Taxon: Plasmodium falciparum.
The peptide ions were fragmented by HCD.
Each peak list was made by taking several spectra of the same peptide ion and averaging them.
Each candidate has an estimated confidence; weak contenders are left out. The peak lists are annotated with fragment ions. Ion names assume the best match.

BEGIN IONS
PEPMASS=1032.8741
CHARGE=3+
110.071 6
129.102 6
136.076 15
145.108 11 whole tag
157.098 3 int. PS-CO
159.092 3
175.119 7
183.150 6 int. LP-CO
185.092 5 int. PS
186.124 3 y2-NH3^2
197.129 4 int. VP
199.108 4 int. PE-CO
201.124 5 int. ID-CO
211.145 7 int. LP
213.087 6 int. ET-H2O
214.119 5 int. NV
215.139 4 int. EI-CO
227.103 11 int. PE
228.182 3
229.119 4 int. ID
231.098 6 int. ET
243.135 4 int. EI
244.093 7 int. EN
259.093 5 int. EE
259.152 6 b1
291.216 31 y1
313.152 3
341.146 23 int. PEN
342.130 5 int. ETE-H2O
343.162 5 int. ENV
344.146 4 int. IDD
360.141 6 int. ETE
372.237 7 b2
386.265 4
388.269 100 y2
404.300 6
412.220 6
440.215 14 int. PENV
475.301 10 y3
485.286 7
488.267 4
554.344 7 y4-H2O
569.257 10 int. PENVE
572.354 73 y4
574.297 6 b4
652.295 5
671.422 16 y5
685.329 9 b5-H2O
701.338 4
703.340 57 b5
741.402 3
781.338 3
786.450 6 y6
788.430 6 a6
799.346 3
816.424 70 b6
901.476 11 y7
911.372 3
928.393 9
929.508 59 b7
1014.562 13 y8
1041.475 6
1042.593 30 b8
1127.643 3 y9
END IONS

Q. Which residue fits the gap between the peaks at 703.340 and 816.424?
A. Gap: 113.084 | Match: leucine or isoleucine (L/I) | Residue mass: 113.084

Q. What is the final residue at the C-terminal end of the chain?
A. Lysine (K).

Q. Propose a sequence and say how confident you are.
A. (+144.10)-NIDSEIILPENVETEEIIDDVPSPK(+144.10)
How sure: 99%

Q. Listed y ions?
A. y1, y2, y3, y4, y5, y6, y7, y8 and y9.

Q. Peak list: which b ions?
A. b1, b2, b4, b5, b6, b7 and b8.